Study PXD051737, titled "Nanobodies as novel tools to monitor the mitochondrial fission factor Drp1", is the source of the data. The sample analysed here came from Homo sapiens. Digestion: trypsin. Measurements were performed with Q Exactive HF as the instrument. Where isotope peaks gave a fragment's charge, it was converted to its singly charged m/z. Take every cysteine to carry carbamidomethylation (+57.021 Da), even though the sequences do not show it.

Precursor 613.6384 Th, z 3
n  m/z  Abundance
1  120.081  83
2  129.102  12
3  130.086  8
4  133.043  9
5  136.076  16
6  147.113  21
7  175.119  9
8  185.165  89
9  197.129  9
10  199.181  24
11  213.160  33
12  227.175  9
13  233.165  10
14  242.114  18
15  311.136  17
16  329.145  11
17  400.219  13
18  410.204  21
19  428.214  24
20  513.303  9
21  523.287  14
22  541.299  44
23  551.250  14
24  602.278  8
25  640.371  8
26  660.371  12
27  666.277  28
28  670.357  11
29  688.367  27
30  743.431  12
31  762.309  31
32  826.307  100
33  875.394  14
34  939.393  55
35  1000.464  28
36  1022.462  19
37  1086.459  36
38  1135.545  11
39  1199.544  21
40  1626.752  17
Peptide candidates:
1. VLPGSSVLFLCDM[+15.9949]QEK	0.99
Molecular formula: C80H131N19O26S2
Calculated monoisotopic mass: 1837.8954 Da
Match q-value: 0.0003
Protein: Isochorismatase domain-containing protein 2 (ISOC2, Q96AB3)
Location: 11-26
Measured neutral mass: 1837.893 Da
Fragment matches: 147.113 y1 +K; 551.250 y4 +M[+15.9949]QE; 666.277 y5 +D; 826.307 y6 +C; 939.393 y7 +L; 1086.459 y8 +F; 1199.544 y9 +L; 1626.752 y14; 213.160 b2 +VL; 541.299 b6; 640.371 b7 +V; 129.102 y1-H2O; 130.086 y1-NH3; 602.278 y5-CH4SO; 762.309 y6-CH4SO; 875.394 y7-CH4SO; 1022.462 y8-CH4SO; 1135.545 y9-CH4SO; 523.287 b6-H2O; 185.165 a2; 513.303 a6; 242.114 int. PGS; 329.145 int. PGSS; 428.214 int. PGSSV; 120.081 immonium F; 133.043 immonium C(cam)